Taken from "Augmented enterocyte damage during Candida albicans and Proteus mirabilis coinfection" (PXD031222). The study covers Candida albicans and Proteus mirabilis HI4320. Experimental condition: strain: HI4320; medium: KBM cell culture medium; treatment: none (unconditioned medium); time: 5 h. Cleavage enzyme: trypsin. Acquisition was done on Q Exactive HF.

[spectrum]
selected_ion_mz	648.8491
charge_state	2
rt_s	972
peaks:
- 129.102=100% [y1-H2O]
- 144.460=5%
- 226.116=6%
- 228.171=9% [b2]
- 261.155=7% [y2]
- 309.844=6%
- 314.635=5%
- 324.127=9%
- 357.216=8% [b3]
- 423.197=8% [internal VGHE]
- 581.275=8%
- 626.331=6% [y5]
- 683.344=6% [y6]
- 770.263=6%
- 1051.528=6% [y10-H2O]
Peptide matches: {"VKESAVGHEVNK": "90%"}
PTMs: none
Elemental formula: C55H93N17O19
Theoretical neutral mass: 1295.6834 Da
Cleavages seen: 5 of 11
Protein's organism: Proteus mirabilis
Neutral mass: 1295.684 Da
Residues whose order the peaks leave open: V1-K2, S4-V6, H8-V10, N11-K12